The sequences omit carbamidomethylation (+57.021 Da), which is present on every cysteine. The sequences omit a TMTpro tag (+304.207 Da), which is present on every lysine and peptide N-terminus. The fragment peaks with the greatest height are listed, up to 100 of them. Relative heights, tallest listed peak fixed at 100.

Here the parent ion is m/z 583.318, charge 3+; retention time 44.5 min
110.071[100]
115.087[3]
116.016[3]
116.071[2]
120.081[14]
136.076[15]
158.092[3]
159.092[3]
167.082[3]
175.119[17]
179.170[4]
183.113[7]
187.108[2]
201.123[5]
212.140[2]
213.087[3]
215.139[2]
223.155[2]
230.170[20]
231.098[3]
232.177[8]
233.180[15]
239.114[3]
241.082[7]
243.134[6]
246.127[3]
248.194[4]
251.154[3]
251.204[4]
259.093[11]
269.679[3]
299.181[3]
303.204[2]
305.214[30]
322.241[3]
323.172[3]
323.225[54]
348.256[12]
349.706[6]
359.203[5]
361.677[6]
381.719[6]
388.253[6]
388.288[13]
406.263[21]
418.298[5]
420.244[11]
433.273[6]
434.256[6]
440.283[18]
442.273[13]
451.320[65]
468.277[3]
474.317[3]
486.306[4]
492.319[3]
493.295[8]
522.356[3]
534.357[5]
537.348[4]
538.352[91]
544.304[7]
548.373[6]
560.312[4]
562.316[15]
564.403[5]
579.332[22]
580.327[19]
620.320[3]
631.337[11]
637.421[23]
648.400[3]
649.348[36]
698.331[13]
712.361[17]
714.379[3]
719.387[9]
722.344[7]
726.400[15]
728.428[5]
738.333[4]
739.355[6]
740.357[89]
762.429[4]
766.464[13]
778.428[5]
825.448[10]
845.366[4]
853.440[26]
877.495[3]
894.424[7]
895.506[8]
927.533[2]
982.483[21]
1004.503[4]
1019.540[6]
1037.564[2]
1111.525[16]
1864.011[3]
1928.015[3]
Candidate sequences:
* TSSCIEEVSK: very strong
Monoisotopic mass: 1746.9319 Da
Intensity explained: 42%
Cleavages seen: 9 of 9
Protein: Deoxynucleoside triphosphate triphosphohydrolase SAMHD1 (Samhd1, D3Z898)
Order not shown by the fragments: none
Peak labels: 451.320 (y1), 538.352 (y2), 269.679 (y2++), 637.421 (y3), 766.464 (y4), 895.506 (y5), 406.263 (b1), 493.295 (b2), 580.327 (b3), 740.357 (b4), 853.440 (b5), 982.483 (b6), 1111.525 (b7), 877.495 (y5-H2O), 562.316 (b3-H2O), 722.344 (b4-H2O), 712.361 (a4), 825.448 (a5), 305.214 (whole tag)

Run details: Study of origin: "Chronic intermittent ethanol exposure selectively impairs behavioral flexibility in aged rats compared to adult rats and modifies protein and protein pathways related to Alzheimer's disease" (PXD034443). This one is from Rattus norvegicus. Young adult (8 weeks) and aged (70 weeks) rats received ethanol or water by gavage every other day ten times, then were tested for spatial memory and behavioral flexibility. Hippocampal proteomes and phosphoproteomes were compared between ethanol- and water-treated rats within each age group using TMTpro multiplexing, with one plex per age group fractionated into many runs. Recorded for this sample: material: hippocampus; time: aged (70 weeks old at start); tmt mix: ethanol gavage and water gavage rats; fraction: 20. Proteins were digested with trypsin. Instrument of acquisition: Q Exactive HF.